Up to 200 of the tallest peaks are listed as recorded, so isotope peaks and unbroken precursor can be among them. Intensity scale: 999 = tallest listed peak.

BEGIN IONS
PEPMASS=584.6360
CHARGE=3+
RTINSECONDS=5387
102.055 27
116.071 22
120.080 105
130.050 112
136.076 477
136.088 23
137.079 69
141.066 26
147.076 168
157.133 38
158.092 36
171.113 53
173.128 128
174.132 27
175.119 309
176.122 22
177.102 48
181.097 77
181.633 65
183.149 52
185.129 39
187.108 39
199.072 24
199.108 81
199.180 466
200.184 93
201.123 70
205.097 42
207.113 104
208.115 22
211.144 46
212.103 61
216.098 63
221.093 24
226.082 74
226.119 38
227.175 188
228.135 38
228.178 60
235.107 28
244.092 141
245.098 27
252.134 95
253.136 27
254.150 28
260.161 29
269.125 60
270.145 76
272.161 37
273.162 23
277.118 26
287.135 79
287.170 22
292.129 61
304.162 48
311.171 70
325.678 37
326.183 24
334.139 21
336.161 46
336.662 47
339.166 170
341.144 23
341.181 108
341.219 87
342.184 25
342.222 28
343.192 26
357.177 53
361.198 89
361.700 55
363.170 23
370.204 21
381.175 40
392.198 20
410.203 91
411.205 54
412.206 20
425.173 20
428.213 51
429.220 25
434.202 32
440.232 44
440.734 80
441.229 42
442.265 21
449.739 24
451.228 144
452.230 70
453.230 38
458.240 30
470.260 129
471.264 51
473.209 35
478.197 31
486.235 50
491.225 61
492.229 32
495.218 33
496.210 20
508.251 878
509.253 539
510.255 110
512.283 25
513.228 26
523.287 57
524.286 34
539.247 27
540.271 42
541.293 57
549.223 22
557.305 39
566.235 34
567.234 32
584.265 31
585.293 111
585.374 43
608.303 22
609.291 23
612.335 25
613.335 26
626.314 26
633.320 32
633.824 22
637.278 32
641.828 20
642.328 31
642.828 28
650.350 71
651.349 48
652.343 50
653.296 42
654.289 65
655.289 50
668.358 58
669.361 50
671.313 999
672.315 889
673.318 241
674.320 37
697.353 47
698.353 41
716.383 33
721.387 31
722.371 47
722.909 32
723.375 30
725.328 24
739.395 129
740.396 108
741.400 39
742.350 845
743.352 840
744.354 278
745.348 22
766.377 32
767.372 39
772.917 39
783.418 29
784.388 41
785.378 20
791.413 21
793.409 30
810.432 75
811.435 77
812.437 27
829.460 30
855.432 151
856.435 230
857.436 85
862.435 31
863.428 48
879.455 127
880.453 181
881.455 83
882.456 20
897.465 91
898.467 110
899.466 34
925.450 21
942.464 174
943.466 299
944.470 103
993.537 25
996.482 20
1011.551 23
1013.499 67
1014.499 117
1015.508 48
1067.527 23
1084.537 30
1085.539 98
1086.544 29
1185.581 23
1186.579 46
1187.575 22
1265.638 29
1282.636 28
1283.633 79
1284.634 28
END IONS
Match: IINEPTAASLAYGFER, probability 99%
PTMs: none
Elemental formula: C79H122N20O25
Error: -1.6 ppm
Bonds covered: 14 of 15
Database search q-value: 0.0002
Residues whose order the peaks leave open: none
Labelled peaks: 175.12 y1, 304.16 y2, 451.23 y3, 226.12 y3 2+, 508.25 y4, 671.31 y5, 336.16 y5 2+, 742.35 y6, 855.43 y7, 942.46 y8, 1013.50 y9, 1084.54 y10, 1185.58 y11, 1282.64 y12, 641.83 y12 2+, 227.18 b2, 341.22 b3, 470.26 b4, 668.36 b6, 739.40 b7, 810.43 b8, 897.47 b9, 158.09 y1-NH3, 287.14 y2-NH3, 434.20 y3-NH3, 491.23 y4-NH3, 653.30 y5-H2O, 654.29 y5-NH3, 725.33 y6-NH3, 996.48 y9-NH3, 650.35 b6-H2O, 721.39 b7-H2O, 722.37 b7-NH3, 793.41 b8-NH3, 879.46 b9-H2O, 199.18 a2, 442.27 a4, 157.13 internal LA-CO, 171.11 internal PT-CO, 173.13 internal SL-CO, 177.10 internal GF-CO, 181.10 internal PT-H2O, 185.13 internal LA, 199.11 internal PT, 201.12 internal SL, 205.10 internal GF, 207.11 internal AY-CO, 216.10 internal NE-CO, 221.09 internal YG, 226.08 internal NE-H2O, 228.14 internal IN, 235.11 internal AY, 244.09 internal NE, 252.13 internal PTA-H2O, 254.15 internal ASL-H2O, 270.15 internal PTA, 272.16 internal ASL, 277.12 internal FE, 292.13 internal AYG, 334.14 internal GFE, 339.17 internal INE-H2O, 341.14 internal NEP, 341.18 internal PTAA, 357.18 internal INE, 428.21 internal PTAAS, 541.29 internal PTAASL, 102.06 imm(E), 120.08 imm(F), 136.08 imm(Y), 137.08 imm(Y) 13C, 174.13 internal SL-CO 13C, 176.12 y1 13C, 200.18 a2 13C, 208.12 internal AY-CO 13C, 228.18 b2 13C, 245.10 internal NE 13C, 253.14 internal PTA-H2O 13C, 342.18 internal PTAA 13C, 342.22 b3 13C, 429.22 internal PTAAS 13C, 452.23 y3 13C, 453.23 y3 13C2, 471.26 b4 13C, 492.23 y4-NH3 13C, 509.25 y4 13C, 510.26 y4 13C2, 642.33 y12 2+ 13C, 642.83 y12 2+ 13C2, 651.35 b6-H2O 13C, 655.29 y5-NH3 13C, 669.36 b6 13C, 672.32 y5 13C, 673.32 y5 13C2, 674.32 y5 13C3, 723.38 b7-NH3 13C, 740.40 b7 13C, 741.40 b7 13C2, 811.44 b8 13C, 812.44 b8 13C2

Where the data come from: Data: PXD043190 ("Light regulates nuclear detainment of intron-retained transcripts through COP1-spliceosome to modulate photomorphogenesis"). The sample under study is from Arabidopsis thaliana. Recorded for this sample: genotype: DCS3 overexpression (HA tag); treatment: immunoprecipitation bait DCS3 (HA tag). Digestion protease: trypsin. Instrument: Orbitrap Fusion (fragmentation by HCD).